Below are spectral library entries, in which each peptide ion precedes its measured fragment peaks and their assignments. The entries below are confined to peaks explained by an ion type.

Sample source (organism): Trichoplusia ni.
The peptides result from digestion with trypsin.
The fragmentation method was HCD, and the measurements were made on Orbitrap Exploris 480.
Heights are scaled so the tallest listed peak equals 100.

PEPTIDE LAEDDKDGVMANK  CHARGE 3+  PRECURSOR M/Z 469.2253
m/z 1092.509 h 12 assignment y10
m/z 977.480 h 8 assignment y9
m/z 862.453 h 10 assignment y8
m/z 734.354 h 35 assignment y7
m/z 717.331 h 8 assignment y7-NH3
m/z 646.796 h 27 assignment y12²⁺
m/z 619.326 h 16 assignment y6
m/z 611.276 h 16 assignment y11²⁺
m/z 602.277 h 11 assignment y11-H2O²⁺
m/z 546.757 h 14 assignment y10²⁺
m/z 489.243 h 11 assignment y9²⁺
m/z 463.236 h 31 assignment y4
m/z 446.209 h 4 assignment y4-NH3
m/z 431.730 h 6 assignment y8²⁺
m/z 431.147 h 5 assignment int. AEDD
m/z 332.195 h 25 assignment y3
m/z 316.116 h 6 assignment int. AED
m/z 315.168 h 4 assignment y3-NH3
m/z 272.126 h 6 assignment int. DGV
m/z 261.157 h 32 assignment y2
m/z 245.079 h 5 assignment int. ED
m/z 244.130 h 25 assignment y2-NH3
m/z 243.147 h 6 assignment y2-H2O
m/z 203.087 h 4 assignment int. MA
m/z 201.088 h 21 assignment int. AE
m/z 185.130 h 34 assignment b2
m/z 173.093 h 24 assignment int. AE-CO
m/z 157.135 h 69 assignment a2
m/z 157.098 h 3 assignment int. GV
m/z 147.114 h 28 assignment y1
m/z 130.087 h 17 assignment y1-NH3
m/z 129.103 h 100 assignment y1-H2O
How sure: 0.99

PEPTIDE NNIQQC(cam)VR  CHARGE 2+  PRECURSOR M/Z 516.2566
m/z 917.471 h 3 assignment y7
m/z 900.445 h 3 assignment y7-NH3
m/z 803.425 h 49 assignment y6
m/z 690.340 h 100 assignment y5
m/z 673.314 h 27 assignment y5-NH3
m/z 562.280 h 50 assignment y4
m/z 545.254 h 7 assignment y4-NH3
m/z 544.269 h 3 assignment y4-H2O
m/z 507.258 h 3 assignment p-H2O²⁺
m/z 453.212 h 3 assignment b4-NH3
m/z 434.221 h 21 assignment y3
m/z 417.192 h 5 assignment y3-NH3
m/z 342.179 h 17 assignment b3
m/z 325.153 h 12 assignment b3-NH3
m/z 324.169 h 3 assignment b3-H2O
m/z 274.189 h 7 assignment y2
m/z 229.094 h 63 assignment b2
m/z 212.068 h 26 assignment b2-NH3
m/z 201.099 h 9 assignment a2
m/z 175.120 h 21 assignment y1
How sure: 0.99